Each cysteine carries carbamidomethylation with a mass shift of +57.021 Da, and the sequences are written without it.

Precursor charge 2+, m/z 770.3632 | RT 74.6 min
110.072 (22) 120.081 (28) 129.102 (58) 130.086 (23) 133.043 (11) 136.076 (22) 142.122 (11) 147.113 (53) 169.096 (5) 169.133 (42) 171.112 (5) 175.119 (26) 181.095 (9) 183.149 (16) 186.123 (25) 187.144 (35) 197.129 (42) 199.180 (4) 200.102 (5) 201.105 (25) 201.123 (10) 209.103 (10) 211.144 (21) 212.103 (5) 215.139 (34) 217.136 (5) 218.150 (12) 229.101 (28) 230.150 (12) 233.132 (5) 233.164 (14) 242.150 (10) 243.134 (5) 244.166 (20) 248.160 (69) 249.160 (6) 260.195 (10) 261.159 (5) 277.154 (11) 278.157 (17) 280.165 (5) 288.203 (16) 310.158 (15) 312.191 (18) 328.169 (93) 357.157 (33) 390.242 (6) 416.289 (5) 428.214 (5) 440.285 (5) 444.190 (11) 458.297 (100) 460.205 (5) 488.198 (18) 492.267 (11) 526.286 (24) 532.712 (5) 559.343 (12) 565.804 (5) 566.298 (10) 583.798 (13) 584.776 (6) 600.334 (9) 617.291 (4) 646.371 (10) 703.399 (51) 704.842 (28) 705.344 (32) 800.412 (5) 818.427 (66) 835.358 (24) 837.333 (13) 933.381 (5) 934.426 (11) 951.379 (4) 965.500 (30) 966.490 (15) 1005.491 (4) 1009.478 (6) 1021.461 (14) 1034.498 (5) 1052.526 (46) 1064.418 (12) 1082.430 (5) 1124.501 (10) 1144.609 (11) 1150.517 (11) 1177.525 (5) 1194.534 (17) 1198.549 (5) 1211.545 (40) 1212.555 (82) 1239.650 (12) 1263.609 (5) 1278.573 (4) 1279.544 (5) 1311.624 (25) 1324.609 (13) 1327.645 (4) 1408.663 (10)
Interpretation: MPVCSFN[Deamidated]GSTPITK (prob. 0.99)
Chemical formula: C66H106N16O22S2 | Monoisotopic mass: 1538.7109 Da | Error: +0.6 ppm | Protein's organism: Mus musculus | Neutral mass: 1538.712 Da
Matched peaks:
458.297  y4
328.169  b3
1212.555  y11
248.160  y2
818.427  y8
129.102  y1-H2O
147.113  y1
703.399  y7
1052.526  y10
169.133  internal PV-CO
197.129  internal PV
187.144  internal IT-CO
215.139  internal IT
357.157  internal PVC
705.344  y13 2+ isotope
965.500  y9
704.842  y13 2+
229.101  b2
120.081  imm(F)
1311.624  y12
201.105  a2
130.086  y1-NH3
211.144  internal PI
488.198  b4
312.191  internal TPI
183.149  internal PI-CO
310.158  b3-H2O
837.333  b7
1064.418  b10-H2O
230.150  y2-H2O
559.343  y5
444.190  internal PVCS
133.043  imm(C(cam))
646.371  y6
800.412  y8-H2O
460.205  a4
440.285  y4-H2O
1082.430  b10

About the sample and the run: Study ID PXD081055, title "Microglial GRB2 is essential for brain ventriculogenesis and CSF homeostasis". The sample material stems from Mus musculus. Recorded for this sample: material: whole brain; genotype: wild type (Grb2 fl/fl control). Protein cleavage by trypsin. Precursors were fragmented using HCD; instrument: Q Exactive Plus.